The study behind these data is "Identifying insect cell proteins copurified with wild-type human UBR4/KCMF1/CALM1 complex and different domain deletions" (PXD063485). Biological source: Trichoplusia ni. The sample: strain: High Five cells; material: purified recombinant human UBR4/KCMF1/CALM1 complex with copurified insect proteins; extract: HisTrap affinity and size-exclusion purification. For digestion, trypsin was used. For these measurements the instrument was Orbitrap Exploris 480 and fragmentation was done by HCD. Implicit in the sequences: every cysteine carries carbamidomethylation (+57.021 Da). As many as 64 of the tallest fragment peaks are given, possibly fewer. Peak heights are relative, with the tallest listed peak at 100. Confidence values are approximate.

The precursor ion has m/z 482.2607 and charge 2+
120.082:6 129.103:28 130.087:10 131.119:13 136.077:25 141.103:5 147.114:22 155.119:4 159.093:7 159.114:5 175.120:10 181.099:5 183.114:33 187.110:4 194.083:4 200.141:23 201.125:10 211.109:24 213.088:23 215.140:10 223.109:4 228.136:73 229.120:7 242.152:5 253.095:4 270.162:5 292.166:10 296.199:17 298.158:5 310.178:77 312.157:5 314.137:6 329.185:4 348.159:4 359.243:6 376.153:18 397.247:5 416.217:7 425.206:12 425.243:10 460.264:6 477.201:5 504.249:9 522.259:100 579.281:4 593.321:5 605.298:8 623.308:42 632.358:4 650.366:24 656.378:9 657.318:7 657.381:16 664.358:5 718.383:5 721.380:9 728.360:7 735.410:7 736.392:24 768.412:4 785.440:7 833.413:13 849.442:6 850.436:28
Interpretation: LNITPDYK, confident, 99%
PTMs: none | Precursor mass error: -0.5 ppm | Bond coverage: 7 of 7 | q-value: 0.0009
Matched peaks: y(1)-H2O at 129.103; y(1)-NH3 at 130.087; imm. Y at 136.077; y(1) at 147.114; a(2) at 200.141; b(2)-NH3 at 211.109; int(PD) at 213.088; int(IT) at 215.140; b(2) at 228.136; y(2)-H2O at 292.166; y(2) at 310.178; y(5)++ at 312.157; int(TPD) at 314.137; int(NIT) at 329.185; int(PDY) at 376.153; y(3) at 425.206; b(4)-NH3 at 425.243; int(TPDY) at 477.201; y(4)-H2O at 504.249; y(4) at 522.259; y(5)-H2O at 605.298; y(5) at 623.308; y(6)-H2O at 718.383; y(6) at 736.392; y(7)-NH3 at 833.413; y(7) at 850.436